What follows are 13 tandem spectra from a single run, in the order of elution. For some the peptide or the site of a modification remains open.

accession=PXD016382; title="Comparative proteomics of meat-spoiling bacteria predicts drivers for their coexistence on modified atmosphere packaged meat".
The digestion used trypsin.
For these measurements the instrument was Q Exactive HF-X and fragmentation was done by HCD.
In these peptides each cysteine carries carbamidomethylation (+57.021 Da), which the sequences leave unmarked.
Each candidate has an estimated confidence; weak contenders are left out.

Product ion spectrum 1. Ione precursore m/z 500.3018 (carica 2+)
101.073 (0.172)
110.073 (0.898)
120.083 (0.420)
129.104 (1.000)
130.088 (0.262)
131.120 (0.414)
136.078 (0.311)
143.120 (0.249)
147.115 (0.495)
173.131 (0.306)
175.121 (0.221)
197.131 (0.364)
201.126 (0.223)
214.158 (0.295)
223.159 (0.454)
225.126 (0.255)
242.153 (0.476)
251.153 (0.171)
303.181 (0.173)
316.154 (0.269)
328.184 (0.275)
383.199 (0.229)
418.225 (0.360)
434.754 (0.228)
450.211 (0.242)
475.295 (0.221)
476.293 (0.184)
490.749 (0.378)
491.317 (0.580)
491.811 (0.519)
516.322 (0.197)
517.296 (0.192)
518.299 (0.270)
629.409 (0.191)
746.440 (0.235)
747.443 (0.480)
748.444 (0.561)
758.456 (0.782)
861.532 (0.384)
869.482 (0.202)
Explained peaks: y1-NH3 (130.09), y1 (147.12), y2-NH3 (201.13), a2 (214.16), b2-NH3 (225.13), b2 (242.15), y8-H2O 2+ (434.75), y5 (516.32), y6 (629.41), y8-NH3 (869.48)
Best candidate: LQELVQAAK (prob. 0.98)

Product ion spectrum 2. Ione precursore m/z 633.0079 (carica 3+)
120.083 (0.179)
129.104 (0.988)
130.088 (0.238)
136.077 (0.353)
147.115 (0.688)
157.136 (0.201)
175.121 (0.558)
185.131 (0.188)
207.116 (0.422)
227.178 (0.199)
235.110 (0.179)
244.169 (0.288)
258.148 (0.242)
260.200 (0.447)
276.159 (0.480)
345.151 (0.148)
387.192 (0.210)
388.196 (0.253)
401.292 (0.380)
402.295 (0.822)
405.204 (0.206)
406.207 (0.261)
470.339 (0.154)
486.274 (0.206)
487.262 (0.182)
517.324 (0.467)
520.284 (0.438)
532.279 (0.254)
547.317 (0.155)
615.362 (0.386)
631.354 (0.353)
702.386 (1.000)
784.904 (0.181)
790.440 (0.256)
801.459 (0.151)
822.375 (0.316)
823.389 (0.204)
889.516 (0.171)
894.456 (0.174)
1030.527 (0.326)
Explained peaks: y1-H2O (129.10), y1-NH3 (130.09), Imm-Y (136.08), y1 (147.12), y2 (260.20), y5 (547.32), y7 (790.44), b8 (822.38), y8 (889.52)
Best candidate: GAAKDYTDLAVDKGTEIK picked at isotope +2 (prob. 0.90)

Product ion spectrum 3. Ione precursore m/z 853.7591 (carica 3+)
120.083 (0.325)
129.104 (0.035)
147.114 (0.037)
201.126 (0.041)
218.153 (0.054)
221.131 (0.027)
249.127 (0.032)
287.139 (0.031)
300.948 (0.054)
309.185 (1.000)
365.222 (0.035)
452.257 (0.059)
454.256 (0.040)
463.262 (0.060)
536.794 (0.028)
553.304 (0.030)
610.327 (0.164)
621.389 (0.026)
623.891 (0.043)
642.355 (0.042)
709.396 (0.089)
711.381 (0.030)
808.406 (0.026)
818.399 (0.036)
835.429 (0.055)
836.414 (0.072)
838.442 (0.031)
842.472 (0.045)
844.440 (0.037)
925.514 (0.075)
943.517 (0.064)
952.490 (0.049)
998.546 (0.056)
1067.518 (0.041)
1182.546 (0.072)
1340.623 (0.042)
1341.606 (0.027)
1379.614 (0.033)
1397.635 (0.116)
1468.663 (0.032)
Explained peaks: Imm-F (120.08), y1-H2O (129.10), y1 (147.11), a2 (201.13), y2 (218.15), int(TF-CO) (221.13), int(TF) (249.13), int(AGGT) (287.14), y3 (365.22), y4 (452.26), b9-H2O 2+ (463.26), b10-H2O 2+ (536.79), y5 (553.30), y6 (610.33), b6 (642.36), y7 (709.40), b7-H2O (711.38), y8 (838.44), b8 (842.47), b9-H2O (925.51), b9 (943.52), y9 (952.49), y10 (1067.52), y11 (1182.55), y13 (1340.62), y14-H2O (1379.61), y14 (1397.64), y15 (1468.66)
Best candidate: EVAKDVSITFAGGTDDNEVGTSFAK picked at isotope +1 (prob. 0.99)

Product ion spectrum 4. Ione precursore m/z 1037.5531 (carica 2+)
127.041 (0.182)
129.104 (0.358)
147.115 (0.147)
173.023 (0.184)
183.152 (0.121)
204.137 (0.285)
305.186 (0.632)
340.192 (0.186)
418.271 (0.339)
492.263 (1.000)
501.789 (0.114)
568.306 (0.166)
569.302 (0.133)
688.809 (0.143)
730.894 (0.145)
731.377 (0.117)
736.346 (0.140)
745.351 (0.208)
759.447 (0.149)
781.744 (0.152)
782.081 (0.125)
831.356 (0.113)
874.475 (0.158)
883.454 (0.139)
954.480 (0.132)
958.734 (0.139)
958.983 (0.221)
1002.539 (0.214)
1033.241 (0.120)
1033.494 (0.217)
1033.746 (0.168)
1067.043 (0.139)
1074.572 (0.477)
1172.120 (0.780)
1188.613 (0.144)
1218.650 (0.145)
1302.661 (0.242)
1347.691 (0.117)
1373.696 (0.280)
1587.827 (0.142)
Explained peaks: a2 (129.10), y4 (492.26), b6-H2O (569.30), y10 (1074.57), y11 (1188.61), y12 (1302.66), y13 (1373.70), y15 (1587.83)
Best candidate: VGDTITLANNPATEALPGYR picked at isotope +1 (prob. 0.90)

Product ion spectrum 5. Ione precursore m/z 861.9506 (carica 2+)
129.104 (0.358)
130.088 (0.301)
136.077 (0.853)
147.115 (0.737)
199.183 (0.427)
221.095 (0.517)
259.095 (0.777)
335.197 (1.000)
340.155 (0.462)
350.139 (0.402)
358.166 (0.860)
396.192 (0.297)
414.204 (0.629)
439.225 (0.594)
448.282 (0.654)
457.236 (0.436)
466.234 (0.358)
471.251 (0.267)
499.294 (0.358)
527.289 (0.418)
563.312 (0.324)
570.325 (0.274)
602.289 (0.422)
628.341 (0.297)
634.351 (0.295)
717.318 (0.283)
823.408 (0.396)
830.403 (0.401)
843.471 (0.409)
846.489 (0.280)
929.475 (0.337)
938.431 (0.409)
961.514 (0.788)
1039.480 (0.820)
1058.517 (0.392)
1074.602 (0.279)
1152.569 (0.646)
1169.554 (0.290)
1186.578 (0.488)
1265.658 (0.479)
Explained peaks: y1-H2O (129.10), y1-NH3 (130.09), y1 (147.12), b2 (259.10), b3-H2O (340.16), b3 (358.17), b4-H2O (439.23), b4 (457.24), y4 (466.23), b5 (570.33), y8 (823.41), y9 (938.43), y10 (1039.48), y11 (1152.57), y12 (1265.66)
Best candidate: EEVVLLTDGSNVFDGK picked at isotope +1 (prob. 0.99)

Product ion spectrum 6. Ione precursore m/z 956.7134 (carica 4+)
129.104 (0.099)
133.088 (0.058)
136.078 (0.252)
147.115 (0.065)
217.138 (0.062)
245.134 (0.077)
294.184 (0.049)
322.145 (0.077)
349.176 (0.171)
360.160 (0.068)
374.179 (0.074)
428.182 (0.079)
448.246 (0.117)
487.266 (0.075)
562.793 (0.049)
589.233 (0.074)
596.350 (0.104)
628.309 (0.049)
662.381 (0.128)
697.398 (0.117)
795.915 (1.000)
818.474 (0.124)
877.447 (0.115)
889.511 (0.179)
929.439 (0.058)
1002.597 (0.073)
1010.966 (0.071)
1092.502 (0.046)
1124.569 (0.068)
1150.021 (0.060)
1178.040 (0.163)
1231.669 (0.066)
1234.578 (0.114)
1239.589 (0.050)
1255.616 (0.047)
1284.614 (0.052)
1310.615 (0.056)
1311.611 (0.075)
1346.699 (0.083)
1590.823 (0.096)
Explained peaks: y1-H2O (129.10), Imm-Y (136.08), y1 (147.12), y2 (294.18), int(PSQD) (428.18), b11 2+ (562.79), b6 (596.35), b12 2+ (628.31), b7 (697.40), y16 2+ (929.44), y17 2+ (1010.97), y18 2+ (1092.50), b11 (1124.57), y20 2+ (1178.04), y21 2+ (1234.58), b12 (1255.62)
Best candidate: DGKPVVTPSQDMVLGNYYLTM[+15.9949]EEEGREGEGMVFK picked at isotope +2 (prob. 0.45); DGKPVVTPSQDMVLGNYYLTMEEEGREGEGM[+15.9949]VFK picked at isotope +2 (prob. 0.45)

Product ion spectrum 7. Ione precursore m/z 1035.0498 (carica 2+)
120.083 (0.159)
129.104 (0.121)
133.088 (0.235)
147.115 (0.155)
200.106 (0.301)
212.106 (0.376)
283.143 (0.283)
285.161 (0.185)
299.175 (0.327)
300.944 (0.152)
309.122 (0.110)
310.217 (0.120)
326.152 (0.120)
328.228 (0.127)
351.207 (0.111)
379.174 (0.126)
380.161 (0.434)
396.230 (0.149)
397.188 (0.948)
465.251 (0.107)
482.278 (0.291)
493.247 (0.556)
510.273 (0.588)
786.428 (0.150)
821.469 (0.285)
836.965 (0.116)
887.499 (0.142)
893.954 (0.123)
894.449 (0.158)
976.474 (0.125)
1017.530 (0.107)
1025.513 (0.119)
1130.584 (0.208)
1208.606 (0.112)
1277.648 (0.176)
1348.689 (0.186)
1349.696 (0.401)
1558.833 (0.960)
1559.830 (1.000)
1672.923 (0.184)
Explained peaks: Imm-F (120.08), y1-H2O (129.10), y1 (147.12), b2 (212.11), int(PNA) (283.14), int(NAL) (299.18), b3-NH3 (309.12), b3 (326.15), b4-H2O (379.17), b4-NH3 (380.16), int(PNAL) (396.23), b4 (397.19), a5 (482.28), b5-NH3 (493.25), b5 (510.27), y7 (887.50), y10 (1130.58), y11 (1277.65), y12 (1348.69), y12 iso1 (1349.70), y14 (1558.83), y14 iso1 (1559.83)
Best candidate: NPNALPIAFGADEQLLQEK picked at isotope +1 (prob. 0.99)

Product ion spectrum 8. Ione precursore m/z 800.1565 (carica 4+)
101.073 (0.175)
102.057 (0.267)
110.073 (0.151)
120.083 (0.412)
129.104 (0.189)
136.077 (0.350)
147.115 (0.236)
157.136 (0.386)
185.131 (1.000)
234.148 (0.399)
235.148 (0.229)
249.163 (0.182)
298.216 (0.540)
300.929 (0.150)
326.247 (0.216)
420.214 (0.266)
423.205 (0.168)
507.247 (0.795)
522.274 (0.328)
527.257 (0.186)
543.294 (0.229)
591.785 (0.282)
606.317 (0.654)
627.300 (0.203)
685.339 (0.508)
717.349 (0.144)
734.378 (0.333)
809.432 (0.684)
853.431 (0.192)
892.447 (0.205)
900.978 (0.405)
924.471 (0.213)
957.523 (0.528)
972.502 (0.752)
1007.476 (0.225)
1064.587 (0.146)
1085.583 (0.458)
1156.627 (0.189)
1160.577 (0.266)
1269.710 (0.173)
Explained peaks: Imm-Q (101.07), Imm-E (102.06), Imm-H (110.07), Imm-F (120.08), y1-H2O (129.10), Imm-Y (136.08), y1 (147.12), int(AL-CO) (157.14), int(AL) (185.13), y2 (234.15), int(ALI) (298.22), y4 (420.21), b4 (423.21), y5 (507.25), b5 (522.27), b10 2+ (527.26), b11 2+ (591.79), y6 (606.32), b12 2+ (627.30), b6 (685.34), y7-NH3 (717.35), y7 (734.38), b8 (853.43), y9 (892.45), b17 2+ (900.98), b9 (924.47), b18 2+ (957.52), y10 (1007.48)
Best candidate: VEGHVYPAAEEALILHAIFEDGTQVSGESK picked at isotope +1 (prob. 0.90)

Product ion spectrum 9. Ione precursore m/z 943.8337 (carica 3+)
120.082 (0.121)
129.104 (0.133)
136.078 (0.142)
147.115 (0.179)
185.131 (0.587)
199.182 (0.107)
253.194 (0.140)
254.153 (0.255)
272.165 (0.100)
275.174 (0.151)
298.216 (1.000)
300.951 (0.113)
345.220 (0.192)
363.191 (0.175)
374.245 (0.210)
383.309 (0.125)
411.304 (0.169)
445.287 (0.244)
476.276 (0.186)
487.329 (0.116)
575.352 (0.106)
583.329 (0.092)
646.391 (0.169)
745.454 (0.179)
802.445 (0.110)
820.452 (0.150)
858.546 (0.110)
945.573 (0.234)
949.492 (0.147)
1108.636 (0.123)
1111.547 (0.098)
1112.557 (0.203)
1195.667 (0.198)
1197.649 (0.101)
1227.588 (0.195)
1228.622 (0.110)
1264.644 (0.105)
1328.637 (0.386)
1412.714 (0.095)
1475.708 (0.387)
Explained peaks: y1-H2O (129.10), Imm-Y (136.08), y1 (147.12), b3-H2O (254.15), b3 (272.17), y3 (363.19), y4 (476.28), y5 (575.35), y6 (646.39), y7 (745.45), y8 (858.55), y9 (945.57), y10 (1108.64), y11 (1195.67)
Best candidate: GTIYDIDGKPIAMDAASYSLVAVLTDK picked at isotope +2 (prob. 0.90)

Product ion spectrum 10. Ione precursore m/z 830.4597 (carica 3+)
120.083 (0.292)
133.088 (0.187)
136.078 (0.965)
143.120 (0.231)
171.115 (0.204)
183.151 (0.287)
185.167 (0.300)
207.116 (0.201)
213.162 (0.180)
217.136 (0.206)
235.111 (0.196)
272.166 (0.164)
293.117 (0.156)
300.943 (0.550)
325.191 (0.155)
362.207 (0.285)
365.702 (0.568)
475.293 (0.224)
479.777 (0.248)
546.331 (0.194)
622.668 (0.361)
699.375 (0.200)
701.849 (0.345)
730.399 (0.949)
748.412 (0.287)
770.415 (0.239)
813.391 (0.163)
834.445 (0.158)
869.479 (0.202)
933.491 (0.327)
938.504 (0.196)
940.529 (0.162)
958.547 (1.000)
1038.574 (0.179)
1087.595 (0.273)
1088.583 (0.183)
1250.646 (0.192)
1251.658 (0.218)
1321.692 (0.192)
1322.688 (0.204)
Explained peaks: Imm-Y (136.08), a2 (143.12), b2 (171.12), int(VI-CO) (185.17), int(AY-CO) (207.12), int(VI) (213.16), int(AY) (235.11), b3 (272.17), int(YE) (293.12), b4-H2O (325.19), y4 (362.21), y7-H2O 2+ (365.70), y5 (475.29), y9 2+ (479.78), y6 (546.33), b7 (699.38), y7-H2O (730.40), y7 (748.41), b8 (770.42), b9 (869.48), b10-H2O (938.50), y9-H2O (940.53), y9 (958.55), y10 (1087.60), y11 (1250.65), y11 iso1 (1251.66), y12 (1321.69), y12 iso1 (1322.69)
Best candidate: GLTAEQVAVSVIAYEPIW[+15.9949]AIGTGK (prob. 0.75)

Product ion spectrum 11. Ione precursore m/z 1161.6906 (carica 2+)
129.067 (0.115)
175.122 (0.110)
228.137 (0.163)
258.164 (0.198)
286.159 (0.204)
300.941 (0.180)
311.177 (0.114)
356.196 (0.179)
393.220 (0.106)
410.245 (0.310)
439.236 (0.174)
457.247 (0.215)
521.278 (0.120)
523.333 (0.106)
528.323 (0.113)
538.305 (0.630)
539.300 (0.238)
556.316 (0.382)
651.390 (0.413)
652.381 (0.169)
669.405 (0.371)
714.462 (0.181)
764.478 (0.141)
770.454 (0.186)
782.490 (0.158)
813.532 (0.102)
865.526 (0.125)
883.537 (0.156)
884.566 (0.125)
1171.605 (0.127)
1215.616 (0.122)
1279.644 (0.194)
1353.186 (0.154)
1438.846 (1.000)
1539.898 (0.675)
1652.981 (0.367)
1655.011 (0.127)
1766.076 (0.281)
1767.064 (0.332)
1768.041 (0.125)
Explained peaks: b3 (228.14), b4 (356.20), b5-H2O (439.24), b5 (457.25), a6 (528.32), b6-H2O (538.31), b6 (556.32), b7-H2O (651.39), b7-NH3 (652.38), b7 (669.41), y7 (714.46), b8-H2O (764.48), y15 2+ (770.45), b8 (782.49), y8 (813.53), b9-H2O (865.53), b9 (883.54), y9 (884.57), y14 (1438.85), y15 (1539.90), y16 (1652.98), y17 (1766.08)
Best candidate: GGLQTVIITPSQELAVQVAAVVK picked at isotope +1 (prob. 0.90)

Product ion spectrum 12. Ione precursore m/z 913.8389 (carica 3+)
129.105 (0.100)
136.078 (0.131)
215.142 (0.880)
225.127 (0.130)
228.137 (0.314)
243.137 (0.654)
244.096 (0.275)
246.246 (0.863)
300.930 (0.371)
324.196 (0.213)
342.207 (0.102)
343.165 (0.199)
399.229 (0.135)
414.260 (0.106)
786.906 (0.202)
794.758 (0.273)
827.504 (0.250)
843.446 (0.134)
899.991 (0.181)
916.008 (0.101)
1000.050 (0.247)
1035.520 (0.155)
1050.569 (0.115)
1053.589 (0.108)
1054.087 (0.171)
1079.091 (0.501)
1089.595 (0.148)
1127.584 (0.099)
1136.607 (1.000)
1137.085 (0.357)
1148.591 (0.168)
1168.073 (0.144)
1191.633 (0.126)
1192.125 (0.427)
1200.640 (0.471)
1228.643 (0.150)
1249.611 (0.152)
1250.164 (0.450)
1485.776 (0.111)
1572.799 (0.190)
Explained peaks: y1-H2O (129.11), Imm-Y (136.08), b4 (399.23), y8 2+ (414.26), y8 (827.50), y19 2+ (1053.59), y19 2+ iso1 (1054.09), b10 (1127.58)
Best candidate: LGLDYAYLAFEVGKEELPAAIQSIK picked at isotope +1 (prob. 0.55)

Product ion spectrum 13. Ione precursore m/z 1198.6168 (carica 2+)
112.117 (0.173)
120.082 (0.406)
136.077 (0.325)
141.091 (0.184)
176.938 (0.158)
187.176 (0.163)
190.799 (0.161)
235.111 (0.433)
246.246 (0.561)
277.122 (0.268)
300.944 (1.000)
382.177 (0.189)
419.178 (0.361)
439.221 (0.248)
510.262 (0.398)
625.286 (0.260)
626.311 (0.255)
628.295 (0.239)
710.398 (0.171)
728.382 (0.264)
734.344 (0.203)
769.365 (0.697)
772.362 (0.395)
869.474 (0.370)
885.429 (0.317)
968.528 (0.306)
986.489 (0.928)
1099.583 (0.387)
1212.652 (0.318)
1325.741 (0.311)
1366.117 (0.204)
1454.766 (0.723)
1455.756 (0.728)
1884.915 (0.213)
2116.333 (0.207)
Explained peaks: Imm-F (120.08), Imm-Y (136.08), b2 (235.11), int(FE) (277.12), b3 (382.18), y3 (439.22), y4 (510.26), y5 (625.29), y6 (772.36), y7 (885.43), y8 (986.49), y9 (1099.58), y10 (1212.65), y11 (1325.74), y12 (1454.77)
Best candidate: YAFETSNQELLLTLFDAYEK picked at isotope +1 (prob. 0.85)